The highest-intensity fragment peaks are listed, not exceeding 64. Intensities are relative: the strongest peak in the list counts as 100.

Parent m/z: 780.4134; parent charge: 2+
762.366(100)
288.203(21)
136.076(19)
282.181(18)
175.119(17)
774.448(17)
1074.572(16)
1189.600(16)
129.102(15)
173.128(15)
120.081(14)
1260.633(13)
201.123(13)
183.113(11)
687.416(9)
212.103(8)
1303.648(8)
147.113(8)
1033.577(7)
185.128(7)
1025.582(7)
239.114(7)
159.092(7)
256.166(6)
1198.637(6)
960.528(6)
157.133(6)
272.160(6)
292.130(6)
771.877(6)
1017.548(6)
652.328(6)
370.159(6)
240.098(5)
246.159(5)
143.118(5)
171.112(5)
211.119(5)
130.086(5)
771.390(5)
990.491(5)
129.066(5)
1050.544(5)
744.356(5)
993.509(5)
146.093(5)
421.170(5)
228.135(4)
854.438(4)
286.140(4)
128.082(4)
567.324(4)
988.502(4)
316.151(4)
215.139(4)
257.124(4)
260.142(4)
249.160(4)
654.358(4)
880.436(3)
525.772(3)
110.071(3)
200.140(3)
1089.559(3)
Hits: {"VTVADGGWSGQTLLR": "confident"}
Precursor error: +1.2 ppm | Bond coverage: 10 of 14 | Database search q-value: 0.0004 | Measured neutral mass: 1558.812 Da
Ions assigned: 288.203 = y2+; 282.181 = b3-H2O+; 175.119 = y1+; 774.448 = y7+; 1074.572 = y10+; 1189.600 = y11+; 173.128 = a2+; 1260.633 = y12+; 201.123 = b2+; 183.113 = b2-H2O+; 687.416 = y6+; 159.092 = imm W; 960.528 = y8+; 272.160 = int. TVA; 1017.548 = y9+; 286.140 = int. VAD

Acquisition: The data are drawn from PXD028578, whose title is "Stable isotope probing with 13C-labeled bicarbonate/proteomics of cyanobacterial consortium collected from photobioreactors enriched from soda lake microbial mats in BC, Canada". Experimental condition: organism: cyanobacterial consortium (Candidatus Phormidium alkaliphilum with heterotrophic bacteria); material: cell pellet; treatment: 13C-bicarbonate (2% 13C); setting: stirred photobioreactor, 16:8 h light:dark. Enzyme: trypsin. Spectra were acquired by HCD fragmentation; the instrument was Q Exactive.